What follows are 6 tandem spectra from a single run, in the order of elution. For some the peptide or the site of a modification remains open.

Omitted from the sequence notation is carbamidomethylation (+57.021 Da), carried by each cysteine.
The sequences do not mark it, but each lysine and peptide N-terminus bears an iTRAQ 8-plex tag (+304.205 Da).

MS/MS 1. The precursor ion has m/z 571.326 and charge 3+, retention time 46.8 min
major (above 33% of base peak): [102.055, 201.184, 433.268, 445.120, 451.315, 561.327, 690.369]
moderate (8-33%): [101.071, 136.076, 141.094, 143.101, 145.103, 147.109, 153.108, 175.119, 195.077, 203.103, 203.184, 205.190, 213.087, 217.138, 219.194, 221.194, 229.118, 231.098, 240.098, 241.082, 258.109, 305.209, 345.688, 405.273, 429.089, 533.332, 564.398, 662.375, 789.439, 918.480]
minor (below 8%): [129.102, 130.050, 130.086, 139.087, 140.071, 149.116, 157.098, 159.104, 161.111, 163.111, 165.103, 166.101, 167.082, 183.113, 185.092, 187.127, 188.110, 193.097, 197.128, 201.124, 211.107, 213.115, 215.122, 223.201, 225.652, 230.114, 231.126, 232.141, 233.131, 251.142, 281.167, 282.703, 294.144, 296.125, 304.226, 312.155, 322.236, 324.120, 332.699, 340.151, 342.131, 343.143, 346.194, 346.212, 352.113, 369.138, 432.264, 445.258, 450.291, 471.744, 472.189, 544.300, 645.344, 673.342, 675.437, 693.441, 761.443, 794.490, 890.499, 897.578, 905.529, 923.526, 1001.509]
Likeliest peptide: QQEVETELK [99%]
Calculated mass: 1710.9613 Da; Backbone bonds with an ion: 8 of 8; Order not fixed by the main ion series: none
Peak assignments: b1+ (433.268), b3+ (690.369), y1+ (451.315), b2+ (561.327), Imm-E (102.055), y2+ (564.398), b4+ (789.439), a3+ (662.375), intact tag (305.209), b5+ (918.480), Imm-Q (101.071), a2+ (533.332), a1+ (405.273), b6-H2O+ (1001.509), b3-NH3+ (673.342), a4+ (761.443), y4+ (794.490), y3+ (693.441), b2-NH3+ (544.300), y5+ (923.526), y3-H2O+ (675.437), y2++ (282.703)

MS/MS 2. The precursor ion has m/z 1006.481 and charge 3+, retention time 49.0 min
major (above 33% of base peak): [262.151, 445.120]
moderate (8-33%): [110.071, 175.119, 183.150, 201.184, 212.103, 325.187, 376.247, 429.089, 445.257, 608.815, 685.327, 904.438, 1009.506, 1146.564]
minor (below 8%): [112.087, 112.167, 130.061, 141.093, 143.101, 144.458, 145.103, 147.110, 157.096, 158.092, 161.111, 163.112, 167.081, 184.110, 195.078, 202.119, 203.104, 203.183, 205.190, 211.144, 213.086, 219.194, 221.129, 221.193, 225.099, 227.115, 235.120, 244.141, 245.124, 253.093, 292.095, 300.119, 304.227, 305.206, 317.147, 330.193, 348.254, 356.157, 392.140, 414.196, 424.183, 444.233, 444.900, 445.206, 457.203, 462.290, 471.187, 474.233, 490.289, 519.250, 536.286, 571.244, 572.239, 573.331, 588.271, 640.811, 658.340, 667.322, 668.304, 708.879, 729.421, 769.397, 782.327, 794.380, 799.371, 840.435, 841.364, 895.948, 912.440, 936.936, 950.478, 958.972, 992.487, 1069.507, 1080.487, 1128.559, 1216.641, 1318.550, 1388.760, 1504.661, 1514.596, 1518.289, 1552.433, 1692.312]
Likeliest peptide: ANM[+15.9949]GVSREDVTFEDHPLNPNPDSR [99%]
Calculated mass: 3016.4252 Da; Backbone bonds with an ion: 14 of 23; Order not fixed by the main ion series: G4-S6, R7-D9, V10-D14, P21-D22
Peak assignments: y2+ (262.151), Imm-H (110.071), y9+ (1009.506), y6+ (685.327), b1+ (376.247), y10+ (1146.564), y1+ (175.119), PLN internal (325.187), NP internal (212.103), PL-CO internal (183.150), y7+ (799.371), y4+ (474.233), y4-NH3+ (457.203), y2-NH3+ (245.124), PL internal (211.144), y8+ (912.440), b2+ (490.289), y1-NH3+ (158.092), HP internal (235.120), Imm-R-NH3 (112.087), a2+ (462.290), DH-CO internal (225.099), y2-H2O+ (244.141), y5-NH3+ (571.244), DH internal (253.093), b5-CH4SO+ (729.421), y7-NH3+ (782.327), y21+++ (794.380), PDS internal (300.119), y9-NH3+ (992.487), y6-NH3+ (668.304), PD internal (213.086), b9++ (640.811), b3-CH4SO+ (573.331), a1+ (348.254), PNPD internal (424.183), y5+ (588.271), y6-H2O+ (667.322), y10-H2O+ (1128.559), PLNPN internal (536.286), y5-NH3+ iso1 (572.239), GV internal (157.096), y18++ (1069.507), FED internal (392.140), NP-CO internal (184.110)

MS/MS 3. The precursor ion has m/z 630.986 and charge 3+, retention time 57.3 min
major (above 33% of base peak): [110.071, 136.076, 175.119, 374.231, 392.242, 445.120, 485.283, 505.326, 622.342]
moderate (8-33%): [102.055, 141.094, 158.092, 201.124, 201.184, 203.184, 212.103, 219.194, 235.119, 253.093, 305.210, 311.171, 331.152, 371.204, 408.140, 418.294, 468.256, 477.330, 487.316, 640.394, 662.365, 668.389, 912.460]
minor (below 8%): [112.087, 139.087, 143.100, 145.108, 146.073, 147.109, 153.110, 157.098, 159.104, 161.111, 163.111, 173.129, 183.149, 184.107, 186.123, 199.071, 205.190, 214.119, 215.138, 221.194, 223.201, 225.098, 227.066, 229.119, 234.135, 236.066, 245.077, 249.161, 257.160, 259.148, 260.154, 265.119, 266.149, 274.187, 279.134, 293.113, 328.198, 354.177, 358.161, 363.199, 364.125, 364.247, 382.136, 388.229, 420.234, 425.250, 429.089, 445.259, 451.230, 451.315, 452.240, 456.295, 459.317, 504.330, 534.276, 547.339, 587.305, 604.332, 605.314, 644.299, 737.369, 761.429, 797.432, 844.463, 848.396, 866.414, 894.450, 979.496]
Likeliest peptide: SLYEDLEDHPNVR [99%]
Calculated mass: 1889.9426 Da; Backbone bonds with an ion: 12 of 12; Order not fixed by the main ion series: none
Peak assignments: y4+ (485.283), Imm-Y (136.076), y5+ (622.342), Imm-H (110.071), b1+ (392.242), b2+ (505.326), y1+ (175.119), b5+ (912.460), PN internal (212.103), y4-NH3+ (468.256), b3+ (668.389), b2-H2O+ (487.316), Imm-E (102.055), a2+ (477.330), y3-NH3+ (371.204), PNV internal (311.171), DH internal (253.093), DL-CO internal (201.124), HP internal (235.119), a3+ (640.394), YED internal (408.140), intact tag (305.210), y1-NH3+ (158.092), y6+ (737.369), DH-CO internal (225.098), YE internal (293.113), y2+ (274.187), b4+ (797.432), y3+ (388.229), ED internal (245.077), ED-H2O internal (227.066), YE-CO internal (265.119), y2-NH3+ (257.160), y5-NH3+ (605.314), y7+ (866.414), EDH-H2O internal (364.125), Imm-R-NH3 (112.087), y8+ (979.496), EDH internal (382.136), NV-CO internal (186.123), NV internal (214.119), a1+ (364.247), b5-H2O+ (894.450), EDL internal (358.161), DL internal (229.119), y7-H2O+ (848.396), PN-CO internal (184.107)

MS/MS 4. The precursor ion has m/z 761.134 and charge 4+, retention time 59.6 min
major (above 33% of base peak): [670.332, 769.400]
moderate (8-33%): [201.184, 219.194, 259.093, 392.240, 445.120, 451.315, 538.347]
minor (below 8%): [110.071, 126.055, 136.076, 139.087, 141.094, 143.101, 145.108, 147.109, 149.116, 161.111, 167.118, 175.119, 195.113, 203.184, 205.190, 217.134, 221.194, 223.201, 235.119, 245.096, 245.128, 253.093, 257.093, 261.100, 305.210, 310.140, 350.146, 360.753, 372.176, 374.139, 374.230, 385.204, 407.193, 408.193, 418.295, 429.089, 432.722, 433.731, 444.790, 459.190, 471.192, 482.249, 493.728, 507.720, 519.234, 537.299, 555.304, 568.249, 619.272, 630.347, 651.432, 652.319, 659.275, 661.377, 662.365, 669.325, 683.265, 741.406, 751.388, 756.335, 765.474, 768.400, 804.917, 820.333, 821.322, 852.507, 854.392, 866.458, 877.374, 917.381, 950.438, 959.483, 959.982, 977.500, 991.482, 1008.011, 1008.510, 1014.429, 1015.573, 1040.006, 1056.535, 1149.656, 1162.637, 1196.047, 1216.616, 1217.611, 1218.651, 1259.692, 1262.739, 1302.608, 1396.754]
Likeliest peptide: SYDVPPPPM[+15.9949]EPDHPFYSNISK [99%]
Calculated mass: 3040.5102 Da; Backbone bonds with an ion: 17 of 20; Order not fixed by the main ion series: P8-E10, P11-D12
Peak assignments: b3+ (670.332), b4+ (769.400), y2+ (538.347), y1+ (451.315), b1+ (392.240), y15-CH4SO++ iso1 (1008.510), a4+ (741.406), y5+ (852.507), Imm-H (110.071), DH internal (253.093), y8+ (1259.692), PF internal (245.128), b3-H2O+ (652.319), PF-CO internal (217.134), intact tag (305.210), y4-H2O++ (374.230), y6+ (1015.573), Imm-Y (136.076), y15-CH4SO++ (1008.011), b2+ (555.304), y14-CH4SO++ iso1 (959.982), y3+ (651.432), PP internal (195.113), PP-CO internal (167.118), PFY internal (408.193), y8++ (630.347), y4+ (765.474), b4-H2O+ (751.388), y14++ (991.482), b2-H2O+ (537.299), PDH internal (350.146), y14-CH4SO++ (959.483), y15++ (1040.006), PPM[+15.9949]EPD internal (683.265), y11++ (804.917), b5+ (866.458), PM[+15.9949]E internal (374.139), b18++ (1196.047), HP internal (235.119), PPPM[+15.9949]E internal (568.249), PPM[+15.9949]E internal (471.192), y7+ (1162.637), y9+ (1396.754), PM[+15.9949] internal (245.096)

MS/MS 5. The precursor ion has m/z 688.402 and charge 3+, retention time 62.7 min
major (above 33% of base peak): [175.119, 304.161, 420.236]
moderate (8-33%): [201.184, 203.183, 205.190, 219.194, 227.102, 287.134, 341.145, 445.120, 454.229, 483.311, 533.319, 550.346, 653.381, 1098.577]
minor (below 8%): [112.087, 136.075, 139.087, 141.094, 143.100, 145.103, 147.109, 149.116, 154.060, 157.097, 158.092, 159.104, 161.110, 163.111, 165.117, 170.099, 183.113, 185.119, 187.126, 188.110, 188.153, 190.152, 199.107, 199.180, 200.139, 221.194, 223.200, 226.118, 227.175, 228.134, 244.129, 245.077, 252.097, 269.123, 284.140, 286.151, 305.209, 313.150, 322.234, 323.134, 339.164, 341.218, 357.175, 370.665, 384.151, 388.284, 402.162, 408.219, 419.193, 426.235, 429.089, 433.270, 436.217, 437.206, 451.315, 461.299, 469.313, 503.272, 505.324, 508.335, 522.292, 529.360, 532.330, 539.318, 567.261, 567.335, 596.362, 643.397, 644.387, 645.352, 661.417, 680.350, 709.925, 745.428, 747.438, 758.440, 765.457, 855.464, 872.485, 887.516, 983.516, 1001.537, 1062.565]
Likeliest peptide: DLKPENLLLDER [50%] or DIKPENLLLDER [50%]
Leucine and isoleucine cannot be told apart here.
Peak assignments (best match): y2+ (304.161), b1+ (420.236), y1+ (175.119), y9+ (1098.577), PEN internal (341.145), b2+ (533.319), PE internal (227.102), b3++ (483.311), PENL internal (454.229), b6++ (653.381), y2-NH3+ (287.134), a2+ (505.324), y7+ (872.485), y1-NH3+ (158.092), y2-H2O+ (286.151), intact tag (305.209), y5+ (645.352), y3+ (419.193), PE-CO internal (199.107), y8+ (1001.537), y6+ (758.440), PEN-H2O internal (323.134), Imm-R-NH3 (112.087), b6-H2O++ (644.387), y8-H2O+ (983.516), NLL internal (341.218), y3-NH3+ (402.162), b7++ (709.925), LL-CO internal (199.180), NL internal (228.134), y7-NH3+ (855.464), DE internal (245.077), b5++ (596.362), ENL internal (357.175), ENL-H2O internal (339.164), LL internal (227.175), NL-CO internal (200.139)

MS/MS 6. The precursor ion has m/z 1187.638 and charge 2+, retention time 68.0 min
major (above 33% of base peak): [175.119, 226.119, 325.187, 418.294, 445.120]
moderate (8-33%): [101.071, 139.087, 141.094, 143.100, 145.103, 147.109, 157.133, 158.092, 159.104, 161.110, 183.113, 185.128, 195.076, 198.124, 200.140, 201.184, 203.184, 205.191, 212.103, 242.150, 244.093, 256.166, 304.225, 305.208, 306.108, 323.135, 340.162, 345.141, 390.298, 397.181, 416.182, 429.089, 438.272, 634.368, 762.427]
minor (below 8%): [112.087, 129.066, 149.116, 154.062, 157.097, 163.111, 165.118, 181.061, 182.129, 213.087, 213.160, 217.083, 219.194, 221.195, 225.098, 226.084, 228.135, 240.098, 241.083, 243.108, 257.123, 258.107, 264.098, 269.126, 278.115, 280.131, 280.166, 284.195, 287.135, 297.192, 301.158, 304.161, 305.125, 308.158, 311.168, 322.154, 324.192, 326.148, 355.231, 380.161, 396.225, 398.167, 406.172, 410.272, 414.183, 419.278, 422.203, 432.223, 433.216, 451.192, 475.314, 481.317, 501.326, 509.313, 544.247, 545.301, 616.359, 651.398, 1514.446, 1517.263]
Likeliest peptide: LTDQVM[+15.9949]QNPQVLAALQER [90%]
Calculated mass: 2373.2629 Da; Backbone bonds with an ion: 7 of 17; Order not fixed by the main ion series: T2-D3, V5-A14
Peak assignments: b1+ (418.294), y1+ (175.119), b3+ (634.368), Imm-Q (101.071), y1-NH3+ (158.092), b4+ (762.427), a1+ (390.298), intact tag (305.208), Imm-R-NH3 (112.087), y4+ (545.301), b2-H2O+ (501.326), y2+ (304.161), y2-NH3+ (287.135), y3+ (432.223)

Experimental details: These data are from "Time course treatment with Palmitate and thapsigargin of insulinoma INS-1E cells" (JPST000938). The sample is from Rattus rattus. Sample conditions: material: INS-1E insulinoma cells; strain: INS-1E. Digestion enzyme: trypsin. The spectra come from LTQ Orbitrap Velos, and fragmentation was by HCD.